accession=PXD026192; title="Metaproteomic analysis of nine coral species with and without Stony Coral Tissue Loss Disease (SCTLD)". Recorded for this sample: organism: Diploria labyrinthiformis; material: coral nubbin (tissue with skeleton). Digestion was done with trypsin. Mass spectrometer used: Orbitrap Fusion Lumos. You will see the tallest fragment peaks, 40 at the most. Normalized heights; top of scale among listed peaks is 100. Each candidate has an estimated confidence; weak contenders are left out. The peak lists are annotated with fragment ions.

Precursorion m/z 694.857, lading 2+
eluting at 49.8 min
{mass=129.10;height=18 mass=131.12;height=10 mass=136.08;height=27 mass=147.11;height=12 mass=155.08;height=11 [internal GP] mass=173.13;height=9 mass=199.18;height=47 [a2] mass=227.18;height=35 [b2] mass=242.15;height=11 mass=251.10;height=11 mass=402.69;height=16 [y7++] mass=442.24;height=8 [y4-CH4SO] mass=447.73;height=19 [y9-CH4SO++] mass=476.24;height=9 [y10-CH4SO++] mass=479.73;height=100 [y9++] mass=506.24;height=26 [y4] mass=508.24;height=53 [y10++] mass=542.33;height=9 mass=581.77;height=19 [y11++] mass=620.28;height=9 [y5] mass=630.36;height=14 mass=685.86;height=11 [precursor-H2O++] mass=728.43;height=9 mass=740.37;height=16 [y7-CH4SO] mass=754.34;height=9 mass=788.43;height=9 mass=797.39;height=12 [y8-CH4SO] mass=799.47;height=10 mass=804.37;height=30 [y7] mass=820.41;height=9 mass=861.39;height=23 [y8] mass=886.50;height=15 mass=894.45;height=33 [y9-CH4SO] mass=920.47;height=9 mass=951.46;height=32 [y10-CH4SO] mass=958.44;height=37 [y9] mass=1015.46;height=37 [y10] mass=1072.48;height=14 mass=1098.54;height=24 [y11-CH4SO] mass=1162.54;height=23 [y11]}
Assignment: LLFGPGPSNPSM(+15.99)R [near certain]
Explained intensity: 75%
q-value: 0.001
Measured neutral mass: 1387.699 Da